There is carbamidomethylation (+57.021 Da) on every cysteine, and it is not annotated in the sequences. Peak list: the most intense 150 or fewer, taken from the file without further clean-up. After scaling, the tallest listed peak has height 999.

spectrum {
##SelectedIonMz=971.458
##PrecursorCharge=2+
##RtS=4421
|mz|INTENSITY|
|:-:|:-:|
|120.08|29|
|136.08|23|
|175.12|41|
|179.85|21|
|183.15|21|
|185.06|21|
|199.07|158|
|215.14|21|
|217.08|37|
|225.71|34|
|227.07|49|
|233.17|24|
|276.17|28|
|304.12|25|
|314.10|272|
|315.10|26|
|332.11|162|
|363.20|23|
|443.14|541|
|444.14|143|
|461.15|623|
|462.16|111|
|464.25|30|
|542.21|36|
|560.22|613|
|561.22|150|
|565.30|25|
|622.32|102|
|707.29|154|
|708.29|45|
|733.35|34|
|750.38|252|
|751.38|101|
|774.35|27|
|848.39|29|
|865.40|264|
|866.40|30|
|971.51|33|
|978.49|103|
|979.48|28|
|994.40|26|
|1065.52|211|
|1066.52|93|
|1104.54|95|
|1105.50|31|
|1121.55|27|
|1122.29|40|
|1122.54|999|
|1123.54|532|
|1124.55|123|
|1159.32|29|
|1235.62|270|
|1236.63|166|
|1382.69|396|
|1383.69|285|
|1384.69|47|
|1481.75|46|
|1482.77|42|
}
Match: (+42.01)-SDSEVFIGSIDQGTTSTR (0.99)
Modifications: acetylation on the N-terminus
Elemental formula: C80H128N22O34
Intensity explained: 92%
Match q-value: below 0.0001
Protein: glycerol kinase (LOC101259139, A0A3Q7FRX8)
Protein positions: 2-19
Taxon: Solanum lycopersicum
Precursor neutral mass: 1940.901 Da
Residues the ladder does not order: S1-S3
Fragment matches: immonium F 120.08 | y1 175.12 | a2 217.08 | b2-H2O 227.07 | y2 276.17 | a3 304.12 | b3-H2O 314.10 | b3-H2O 13C 315.10 | b3 332.11 | y3 363.20 | b4-H2O 443.14 | b4-H2O 13C 444.14 | b4 461.15 | b4 13C 462.16 | y4 464.25 | b5-H2O 542.21 | b5 560.22 | b5 13C 561.22 | y5 565.30 | y6 622.32 | b6 707.29 | b6 13C 708.29 | y7-NH3 733.35 | y7 750.38 | y7 13C 751.38 | y8 865.40 | y9 978.49 | y9 13C 979.48 | y10 1065.52 | y10 13C 1066.52 | y11-H2O 1104.54 | y11-NH3 1105.50 | y11 1122.54 | y11 13C 1123.54 | y11 13C2 1124.55 | y12 1235.62 | y12 13C 1236.63 | y13 1382.69 | y13 13C 1383.69 | y13 13C2 1384.69 | y14 1481.75

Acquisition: The sample material stems from Solanum lycopersicum. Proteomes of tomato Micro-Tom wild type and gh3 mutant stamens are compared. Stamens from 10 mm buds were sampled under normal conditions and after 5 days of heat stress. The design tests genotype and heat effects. Recorded for this sample: strain: Micro-Tom; material: stamens from 10 mm floral buds. Protease used: trypsin. Which instrument? Q Exactive.